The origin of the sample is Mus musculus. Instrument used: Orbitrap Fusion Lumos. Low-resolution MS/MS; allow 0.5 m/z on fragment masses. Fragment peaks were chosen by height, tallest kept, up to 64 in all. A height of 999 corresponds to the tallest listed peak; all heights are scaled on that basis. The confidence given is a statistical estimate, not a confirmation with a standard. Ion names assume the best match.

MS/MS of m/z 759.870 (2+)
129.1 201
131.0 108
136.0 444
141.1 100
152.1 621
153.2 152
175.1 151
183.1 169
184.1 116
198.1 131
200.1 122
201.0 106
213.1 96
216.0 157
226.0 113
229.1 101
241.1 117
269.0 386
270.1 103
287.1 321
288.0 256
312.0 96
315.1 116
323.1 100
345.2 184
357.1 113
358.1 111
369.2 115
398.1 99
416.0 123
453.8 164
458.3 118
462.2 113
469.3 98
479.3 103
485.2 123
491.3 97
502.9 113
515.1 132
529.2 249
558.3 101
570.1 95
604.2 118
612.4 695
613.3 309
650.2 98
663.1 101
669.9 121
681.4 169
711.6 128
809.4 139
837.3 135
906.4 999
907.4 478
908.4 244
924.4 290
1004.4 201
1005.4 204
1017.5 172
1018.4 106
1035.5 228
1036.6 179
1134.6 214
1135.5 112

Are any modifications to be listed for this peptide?
Yes. What should be reported: phosphorylation on S8.

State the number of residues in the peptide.
Length: 14 residues.

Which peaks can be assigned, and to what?
906.4 [b9-H3PO4 or y9-H3PO4] | 612.4 [y6] | 907.4 [y8] | 269.0 [b3-H2O] | 287.1 [b3] | 613.3 [y6 isotope] | 908.4 [y8 isotope] | 1035.5 [y10-H3PO4] | 1134.6 [y11-H3PO4] | 1004.4 [y9 or b9] | 345.2 [y3] | 1036.6 [y10-H3PO4 isotope] | 681.4 [y7-H3PO4] | 175.1 [y1] | 809.4 [b8-H3PO4 or y8-H3PO4] | 515.1 [b5] | 458.3 [y4] | 369.2 [b4-NH3] | 502.9 [y9++] | 1135.5 [y11-H3PO4 isotope] | 131.0 [a2] | 141.1 [b2-H2O]

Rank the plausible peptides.
ASQVEPQS[Phospho]PGLGLR
Estimated confidence: 0.99